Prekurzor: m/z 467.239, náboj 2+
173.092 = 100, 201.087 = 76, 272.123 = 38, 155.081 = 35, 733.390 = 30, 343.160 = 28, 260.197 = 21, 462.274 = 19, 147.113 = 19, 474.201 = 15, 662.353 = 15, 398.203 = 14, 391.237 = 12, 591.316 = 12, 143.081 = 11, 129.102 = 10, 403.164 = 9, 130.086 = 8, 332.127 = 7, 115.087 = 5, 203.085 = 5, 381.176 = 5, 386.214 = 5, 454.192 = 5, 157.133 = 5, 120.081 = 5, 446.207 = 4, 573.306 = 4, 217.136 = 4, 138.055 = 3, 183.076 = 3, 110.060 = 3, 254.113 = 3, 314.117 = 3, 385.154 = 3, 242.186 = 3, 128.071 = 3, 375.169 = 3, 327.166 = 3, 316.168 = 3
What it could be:
1. AEAAEAMIK: 99%
Elemental formula: C39H68N10O14S
Matched intensity: 80%
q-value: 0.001
Species: Spodoptera frugiperda
Observed mass: 932.463 Da
Residues the ladder does not order: A1-E2
Fragment annotation:
147.113 → y1
260.197 → y2
391.237 → y3
462.274 → y4
591.316 → y5
662.353 → y6
733.390 → y7
201.087 → b2
272.123 → b3
343.160 → b4
129.102 → y1-H2O
130.086 → y1-NH3
242.186 → y2-H2O
573.306 → y5-H2O
183.076 → b2-H2O
254.113 → b3-H2O
454.192 → b5-H2O
173.092 → a2
115.087 → int AA-CO
143.081 → int AA
203.085 → int AM
314.117 → int EAM-H2O
316.168 → int AMI
332.127 → int EAM
403.164 → int AEAM

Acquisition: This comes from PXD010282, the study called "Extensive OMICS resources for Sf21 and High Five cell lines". Species listed for the study: Spodoptera frugiperda and Trichoplusia ni. Sample conditions: strain: Sf21; material: cells; extract: tryptic peptides, high pH reversed-phase prefractionated; method: MaxQuant Andromeda peak list, HCD FTMS. Peptides were produced with trypsin as the protease. Processing: isotope clusters collapsed and converted to charge 1; other peaks left as measured.